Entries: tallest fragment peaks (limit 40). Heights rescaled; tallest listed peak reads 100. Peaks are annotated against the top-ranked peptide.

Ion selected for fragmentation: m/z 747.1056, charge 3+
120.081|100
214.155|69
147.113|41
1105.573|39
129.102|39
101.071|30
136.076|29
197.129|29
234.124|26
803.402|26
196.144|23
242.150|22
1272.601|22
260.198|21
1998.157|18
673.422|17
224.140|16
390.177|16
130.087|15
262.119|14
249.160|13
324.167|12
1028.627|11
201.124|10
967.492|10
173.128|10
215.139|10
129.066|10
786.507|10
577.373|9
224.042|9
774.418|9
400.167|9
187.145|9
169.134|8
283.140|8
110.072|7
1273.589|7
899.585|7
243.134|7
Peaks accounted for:
147.113  y1
260.198  y2
187.145  y3^2
673.422  y6
786.507  y7
899.585  y8
1028.627  y9
1998.157  y17
242.150  b2
129.102  y1-18
130.087  y1-17
224.140  b2-18
101.071  a1
214.155  a2
ID: QILTENRDKLELIAQTLLK (0.90)
Mods: none
Intensity explained: 41%
Bond coverage: 8 of 18
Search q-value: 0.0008
From protein: ATP-dependent zinc metalloprotease FtsH (ftsH, P37476)
Protein's organism: Bacillus subtilis
Observed mass: 2238.295 Da

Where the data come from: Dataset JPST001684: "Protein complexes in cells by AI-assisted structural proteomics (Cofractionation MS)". Organism(s): Bacillus subtilis subsp. subtilis str. 168. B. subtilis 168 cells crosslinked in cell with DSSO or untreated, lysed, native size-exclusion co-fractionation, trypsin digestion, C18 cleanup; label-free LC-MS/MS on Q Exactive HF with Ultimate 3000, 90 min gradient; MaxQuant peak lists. Sample details: strain: 168. Proteins were proteolysed with trypsin.